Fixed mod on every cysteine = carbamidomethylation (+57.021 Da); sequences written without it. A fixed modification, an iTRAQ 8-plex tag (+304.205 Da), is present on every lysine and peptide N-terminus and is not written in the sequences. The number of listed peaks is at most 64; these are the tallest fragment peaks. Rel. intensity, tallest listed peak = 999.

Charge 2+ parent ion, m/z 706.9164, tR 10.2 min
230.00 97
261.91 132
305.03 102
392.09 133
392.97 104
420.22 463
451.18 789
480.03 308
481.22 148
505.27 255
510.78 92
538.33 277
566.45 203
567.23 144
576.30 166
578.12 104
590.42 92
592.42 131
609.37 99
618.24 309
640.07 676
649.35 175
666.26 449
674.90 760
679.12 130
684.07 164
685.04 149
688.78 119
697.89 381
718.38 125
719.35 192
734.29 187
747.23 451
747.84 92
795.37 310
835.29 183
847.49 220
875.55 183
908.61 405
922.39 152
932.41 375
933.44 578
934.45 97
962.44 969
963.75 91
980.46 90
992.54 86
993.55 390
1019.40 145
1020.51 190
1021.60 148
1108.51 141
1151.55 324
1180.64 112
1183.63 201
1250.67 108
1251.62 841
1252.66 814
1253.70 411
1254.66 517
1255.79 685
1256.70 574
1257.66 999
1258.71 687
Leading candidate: DASGVLDK, 98%
Mods: only the fixed ones | Molecular formula: C47[13C]14H105N15[15N]2O20 | Precursor mass error: +3.6 ppm | Backbone bonds with an ion: 6 of 7 | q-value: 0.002 | Observed mass: 1411.818 Da
Annotated peaks: a1 at 392.09, b1 at 420.22, y1 at 451.18, y2 at 566.45, b3 at 578.12, parent-H2O++ at 697.89, b5 at 734.29, y5 at 835.29, b6 at 847.49, y6 at 922.39, b7 at 962.44, y7 at 993.55

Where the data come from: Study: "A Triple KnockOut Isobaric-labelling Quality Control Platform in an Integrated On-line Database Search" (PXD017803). Sample species: Saccharomyces cerevisiae. Peptides were generated by digestion with trypsin. Ions fragmented via CID. The fragment scans are low resolution (about ±0.5 m/z).